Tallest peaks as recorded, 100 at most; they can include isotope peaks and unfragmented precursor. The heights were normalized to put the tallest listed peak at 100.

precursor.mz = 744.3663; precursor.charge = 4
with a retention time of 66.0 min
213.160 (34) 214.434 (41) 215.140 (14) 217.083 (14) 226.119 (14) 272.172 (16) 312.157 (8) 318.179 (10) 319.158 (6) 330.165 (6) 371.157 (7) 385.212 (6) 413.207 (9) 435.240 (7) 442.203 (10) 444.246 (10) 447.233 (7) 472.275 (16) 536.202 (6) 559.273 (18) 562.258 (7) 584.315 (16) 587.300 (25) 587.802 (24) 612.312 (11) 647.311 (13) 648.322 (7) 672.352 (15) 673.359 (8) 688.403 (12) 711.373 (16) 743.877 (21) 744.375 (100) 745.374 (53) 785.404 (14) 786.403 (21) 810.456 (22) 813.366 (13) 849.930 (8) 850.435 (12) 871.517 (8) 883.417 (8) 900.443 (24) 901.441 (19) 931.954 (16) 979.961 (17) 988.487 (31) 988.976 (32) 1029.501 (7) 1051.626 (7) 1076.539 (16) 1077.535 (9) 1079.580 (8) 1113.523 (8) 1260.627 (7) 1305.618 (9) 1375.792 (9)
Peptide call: SKDLDINNVNYEEEMEKIVVQEAHK (prob. 0.99)
Mods: none; Theoretical neutral mass: 2973.4390 Da; From protein: Rhoptry neck protein 3 (PF3D7_1252100, Q8I4R5); Residues: 664-688; Species: Plasmodium falciparum; Measured neutral mass: 2973.436 Da; Residues whose order the peaks leave open: S1-L4, N10-Y11, E13-E16, K17-I18, Q21-K25
Annotated peaks: 612.312 (y5+), 711.373 (y6+ +V), 810.456 (y7+ +V), 1051.626 (y9+ +KI), 785.404 (y13++), 849.930 (y14++ +E), 988.487 (y16++ +NY), 444.246 (b4+), 559.273 (b5+ +D), 672.352 (b6+ +I), 786.403 (b7+ +N), 900.443 (b8+ +N), 979.961 (y16-NH3++), 1029.501 (y17-NH3++), 883.417 (b8-NH3+), 744.375 (precursor++++), 442.203 (int NNVN), 536.202 (int NYEE), 673.359 (b6+ iso1), 850.435 (y14++ iso1), 901.441 (b8+ iso1)

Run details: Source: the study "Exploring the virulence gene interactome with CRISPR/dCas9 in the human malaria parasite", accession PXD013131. organism=Plasmodium falciparum 3D7. Experimental condition: strain: 3D7. Protease: trypsin. Precursors were fragmented using HCD; instrument: Q Exactive HF-X.